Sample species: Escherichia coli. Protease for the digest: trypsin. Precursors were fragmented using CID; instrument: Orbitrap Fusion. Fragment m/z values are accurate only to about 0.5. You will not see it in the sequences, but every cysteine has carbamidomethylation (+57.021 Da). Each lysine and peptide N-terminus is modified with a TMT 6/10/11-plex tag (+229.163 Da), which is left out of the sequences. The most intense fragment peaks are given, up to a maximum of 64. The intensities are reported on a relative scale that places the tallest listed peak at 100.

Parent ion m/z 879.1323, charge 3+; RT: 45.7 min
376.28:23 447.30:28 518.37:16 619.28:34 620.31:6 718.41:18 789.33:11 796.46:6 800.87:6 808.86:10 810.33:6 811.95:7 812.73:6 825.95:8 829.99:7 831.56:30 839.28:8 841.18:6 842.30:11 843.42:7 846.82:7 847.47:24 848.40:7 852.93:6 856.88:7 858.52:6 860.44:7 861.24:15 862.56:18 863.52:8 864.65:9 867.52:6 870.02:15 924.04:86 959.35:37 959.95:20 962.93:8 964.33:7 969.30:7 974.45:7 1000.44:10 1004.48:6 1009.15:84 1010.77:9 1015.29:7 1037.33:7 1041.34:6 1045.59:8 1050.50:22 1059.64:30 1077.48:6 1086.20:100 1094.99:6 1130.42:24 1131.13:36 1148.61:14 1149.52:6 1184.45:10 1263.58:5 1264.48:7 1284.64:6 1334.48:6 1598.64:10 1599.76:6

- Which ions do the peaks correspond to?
  376.28,y1+ +K
447.30,y2+ +A
518.37,y3+ +A
619.28,y4+ +T
718.41,y5+ +V
789.33,y6+ +A
860.44,y7+ +A
974.45,y8+ +N
1045.59,y9+ +A
964.33,b6+
1077.48,b7+ +L
1148.61,b8+ +A
1263.58,b9+ +D
1334.48,b10+ +A
831.56,b13++ +QQA
924.04,b15++ +NA
959.35,b16++ +A
1009.15,b17++ +V
1059.64,b18++ +T
1094.99,b19++ +A
1050.50,b18-H2O++
1086.20,b19-H2O++
1000.44,b17-H2O++ or b17-NH3++
620.31,y4+ M+1
1149.52,b8+ M+1

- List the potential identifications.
  QEYDQALADAQQANAAVTAAK
How sure: 99%

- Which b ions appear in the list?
  b6, b7, b8, b9, b10, b13, b15, b16, b17, b18 and b19.

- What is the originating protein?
  Multidrug efflux pump subunit AcrA (acrA, P0AE07), residues 141 to 161.

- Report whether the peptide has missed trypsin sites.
  No missed sites.

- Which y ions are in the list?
  y1, y2, y3, y4, y5, y6, y7, y8 and y9.